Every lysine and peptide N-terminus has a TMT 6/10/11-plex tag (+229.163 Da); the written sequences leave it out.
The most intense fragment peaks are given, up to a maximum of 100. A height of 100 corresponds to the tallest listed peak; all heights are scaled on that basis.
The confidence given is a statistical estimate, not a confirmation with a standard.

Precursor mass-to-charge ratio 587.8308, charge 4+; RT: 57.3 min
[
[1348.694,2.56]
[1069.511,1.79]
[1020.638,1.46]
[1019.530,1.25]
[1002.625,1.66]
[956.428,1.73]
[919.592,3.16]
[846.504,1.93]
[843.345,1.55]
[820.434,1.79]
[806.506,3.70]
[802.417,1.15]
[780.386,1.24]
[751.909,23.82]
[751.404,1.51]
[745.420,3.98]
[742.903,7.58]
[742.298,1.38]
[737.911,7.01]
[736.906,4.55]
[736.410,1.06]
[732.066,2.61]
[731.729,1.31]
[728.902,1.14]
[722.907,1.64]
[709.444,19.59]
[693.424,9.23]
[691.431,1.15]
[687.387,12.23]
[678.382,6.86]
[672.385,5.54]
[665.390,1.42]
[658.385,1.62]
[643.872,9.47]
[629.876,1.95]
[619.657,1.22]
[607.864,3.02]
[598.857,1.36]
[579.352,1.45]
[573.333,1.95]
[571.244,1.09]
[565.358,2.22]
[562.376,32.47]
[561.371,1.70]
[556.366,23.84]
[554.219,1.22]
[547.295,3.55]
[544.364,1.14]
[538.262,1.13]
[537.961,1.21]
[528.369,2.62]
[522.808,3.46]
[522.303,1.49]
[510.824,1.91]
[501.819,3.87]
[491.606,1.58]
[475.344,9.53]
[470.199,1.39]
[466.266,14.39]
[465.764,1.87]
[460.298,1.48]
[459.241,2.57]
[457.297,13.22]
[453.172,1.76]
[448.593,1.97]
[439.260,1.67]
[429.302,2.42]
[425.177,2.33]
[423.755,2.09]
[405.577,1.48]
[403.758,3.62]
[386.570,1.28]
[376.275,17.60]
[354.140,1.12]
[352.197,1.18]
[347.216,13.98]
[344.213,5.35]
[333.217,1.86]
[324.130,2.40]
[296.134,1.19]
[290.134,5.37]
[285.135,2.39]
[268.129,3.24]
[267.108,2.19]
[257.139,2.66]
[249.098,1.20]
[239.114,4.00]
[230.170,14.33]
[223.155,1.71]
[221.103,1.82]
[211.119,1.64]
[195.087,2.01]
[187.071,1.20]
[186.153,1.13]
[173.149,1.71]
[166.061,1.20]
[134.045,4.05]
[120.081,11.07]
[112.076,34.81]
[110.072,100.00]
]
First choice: NDKDIELSEHFSVK
Reliability: secure
Could also be: none in contention
Modifications: only the fixed ones; Formula: C96[13C]12H173N22[15N]3O32; Monoisotopic mass: 2347.2992 Da; Explained intensity: 57%; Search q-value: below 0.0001; Source protein: Myomesin 2 (MYOM2, F7AS17); Position in protein: 1407-1420; Precursor neutral mass: 2347.294 Da; Order not shown by the fragments: K3-D4, E6-L7
Fragment matches: imm H 110.072 | y3 562.376 | b9(2+) 751.909 | y4 709.444 | y1 376.275 | b4(2+) 466.266 | whole tag 230.170 | b8(2+) 687.387 | imm F 120.081 | y2 475.344 | b7(2+) 643.872 | b9-18(2+) 742.903 | b8-18(2+) 678.382 | b1 344.213 | int. EH-28 239.114 | b10(3+) 547.295 | b5(2+) 522.808 | int. HF-28 257.139 | b2 459.241 | int. HF 285.135 | int. EH 267.108 | y5(2+) 423.755 | y5 846.504 | b10(2+) 820.434 | int. EH-18 249.098 | y4-18 691.431 | y3-18 544.364 | int. SEH 354.140

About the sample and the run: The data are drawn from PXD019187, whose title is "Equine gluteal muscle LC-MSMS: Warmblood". The sample under study is from Equus caballus. Snap-frozen gluteal muscle in RIPA buffer; FASP trypsin digest; C18 desalting; TMT10 labelling, pooled; OFFGEL fractionation into 12 fractions; EASY-nLC 1200 C18 nano-LC; Q Exactive HF-X, top 20 HCD. The sample: strain: Warmblood; material: gluteus medius muscle; mixed groups: myofibrillar myopathy and control horses in one TMT10 set; extract: RIPA buffer protein extract, tryptic peptides. The digest was prepared with trypsin.